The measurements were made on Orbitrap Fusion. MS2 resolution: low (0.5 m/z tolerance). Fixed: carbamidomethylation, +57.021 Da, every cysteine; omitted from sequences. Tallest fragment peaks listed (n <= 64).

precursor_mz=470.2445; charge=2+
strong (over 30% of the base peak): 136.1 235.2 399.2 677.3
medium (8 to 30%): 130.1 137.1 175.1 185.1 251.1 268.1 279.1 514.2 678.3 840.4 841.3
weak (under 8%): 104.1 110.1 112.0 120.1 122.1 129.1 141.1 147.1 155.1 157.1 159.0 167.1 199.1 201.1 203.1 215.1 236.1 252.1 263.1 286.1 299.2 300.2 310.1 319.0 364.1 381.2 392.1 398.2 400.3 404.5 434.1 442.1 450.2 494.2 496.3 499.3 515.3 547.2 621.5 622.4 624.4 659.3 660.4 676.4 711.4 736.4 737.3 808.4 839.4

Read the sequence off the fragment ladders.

The neutral mass of the precursor (m/z 470.2445, 2+) is 938.474 Da.

The y ladder begins at 19.018 (water plus a proton) and is read from the C-terminus:
y(n) 185.1: +166.1 = residues left unassigned
y(n) 286.1: +101.0 = T
y(n) 399.2: +113.1 = L/I
y(n) 514.2: +115.0 = D
y(n) 677.3: +163.1 = Y
y(n) 840.4: +163.1 = Y
Last y ion to whole peptide (MH+): 99.1 = V

The steps fix VYYDLT<166.1>, where a mass stands for residues that they leave open. L = Leu or Ile.

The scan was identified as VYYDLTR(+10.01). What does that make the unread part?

166.1 = R(+10.01) (calculated 166.109)
Peptide mass: 938.474 Da (calculated).

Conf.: 99%
Fragment annotation: 136.1 -> immonium Y, 167.1 -> y(1)-H2O, 185.1 -> y(1), 235.2 -> a(2), 263.1 -> b(2), 268.1 -> y(2)-H2O, 286.1 -> y(2), 381.2 -> y(3)-H2O, 398.2 -> a(3), 399.2 -> y(3), 400.3 -> y(3) 13C, 496.3 -> y(4)-H2O, 514.2 -> y(4), 515.3 -> y(4) 13C, 659.3 -> y(5)-H2O, 660.4 -> y(5)-NH3, 677.3 -> y(5), 678.3 -> y(5) 13C, 840.4 -> y(6), 841.3 -> y(6) 13C